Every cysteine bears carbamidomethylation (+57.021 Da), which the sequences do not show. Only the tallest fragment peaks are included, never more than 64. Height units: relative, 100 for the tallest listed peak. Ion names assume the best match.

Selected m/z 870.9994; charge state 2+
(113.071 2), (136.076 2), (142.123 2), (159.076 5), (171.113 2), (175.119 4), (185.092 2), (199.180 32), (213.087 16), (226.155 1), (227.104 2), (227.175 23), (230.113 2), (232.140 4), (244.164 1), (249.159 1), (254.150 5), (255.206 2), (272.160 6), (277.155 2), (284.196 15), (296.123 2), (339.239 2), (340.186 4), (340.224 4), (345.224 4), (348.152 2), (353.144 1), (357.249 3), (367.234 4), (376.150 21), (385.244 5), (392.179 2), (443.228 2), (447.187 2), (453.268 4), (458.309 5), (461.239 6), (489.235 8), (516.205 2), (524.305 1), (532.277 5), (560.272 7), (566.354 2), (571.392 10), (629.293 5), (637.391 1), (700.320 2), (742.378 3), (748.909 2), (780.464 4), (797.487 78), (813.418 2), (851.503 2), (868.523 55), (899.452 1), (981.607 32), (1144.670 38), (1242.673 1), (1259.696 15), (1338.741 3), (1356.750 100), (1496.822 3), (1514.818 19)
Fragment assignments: y1 175.12 | y2 232.14 | y3 345.22 | y4 458.31 | y5 571.39 | y7 797.49 | y8 868.52 | y9 981.61 | y10 1144.67 | y11 1259.70 | y12 1356.75 | y14 1514.82 | b2 227.18 | b3 284.20 | b4 385.24 | y7-17 780.46 | y8-17 851.50 | y11-17 1242.67 | y12-18 1338.74 | y14-18^2 748.91 | b4-18 367.23 | b7-18 742.38 | a2 199.18 | a4 357.25 | internal GT 159.08 | internal LG 171.11 | internal PD-28 185.09 | internal PD 213.09 | internal PE 227.10 | internal YL-28 249.16 | internal LGT-18 254.15 | internal LGT 272.16 | internal YL 277.16 | internal PEL 340.19 | internal PDY 376.15 | internal DYL 392.18 | internal PELL 453.27 | internal PDYL 489.24 | internal PDYLA 560.27 | internal PELLL 566.35 | Imm-Y 136.08
Likeliest peptide: ILGTPDYLAPELLLGR
Confidence: near certain, 99%
Next best: -
Mods: none; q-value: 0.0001

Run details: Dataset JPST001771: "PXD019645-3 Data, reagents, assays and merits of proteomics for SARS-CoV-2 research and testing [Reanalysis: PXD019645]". Protein cleavage by trypsin. Tandem mass spectra were obtained on Orbitrap Fusion Lumos.